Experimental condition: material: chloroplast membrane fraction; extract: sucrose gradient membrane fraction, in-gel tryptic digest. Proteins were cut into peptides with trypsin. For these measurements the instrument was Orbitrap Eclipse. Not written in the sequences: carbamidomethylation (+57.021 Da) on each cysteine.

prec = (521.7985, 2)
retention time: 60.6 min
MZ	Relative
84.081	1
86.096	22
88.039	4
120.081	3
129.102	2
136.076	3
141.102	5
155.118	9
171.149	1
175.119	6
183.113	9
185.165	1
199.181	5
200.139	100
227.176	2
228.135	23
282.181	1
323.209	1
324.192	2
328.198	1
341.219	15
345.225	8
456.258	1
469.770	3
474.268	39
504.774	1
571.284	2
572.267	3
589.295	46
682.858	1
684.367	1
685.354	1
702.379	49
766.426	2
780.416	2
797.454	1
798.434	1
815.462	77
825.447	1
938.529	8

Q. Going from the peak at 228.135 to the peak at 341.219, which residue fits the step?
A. The interval measures 113.084 and matches leucine or isoleucine (L/I), residue mass 113.084.

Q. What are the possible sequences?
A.
1. NILLN[Deamidated]EGIR [99%]

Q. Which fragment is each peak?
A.
imm(L/I): 86.096
y1: 175.119
int(IL-CO): 199.181
a2: 200.139
int(IL): 227.176
b2: 228.135
b3-H2O: 323.209
b3-NH3: 324.192
y3-NH3: 328.198
b3: 341.219
y3: 345.225
y4-H2O: 456.258
y4: 474.268
y5-H2O: 571.284
y5-NH3: 572.267
y5: 589.295
y6-H2O: 684.367
y6-NH3: 685.354
y6: 702.379
y7-H2O: 797.454
y7-NH3: 798.434
y7: 815.462

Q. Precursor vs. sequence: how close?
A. +0.6 ppm, based on a calculated m/z of 521.7982.

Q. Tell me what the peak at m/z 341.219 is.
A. m/z 341.219 is b3: the first 3 residues (NIL), charge 1+.

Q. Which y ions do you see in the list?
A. y1, y3, y4, y5, y6 and y7.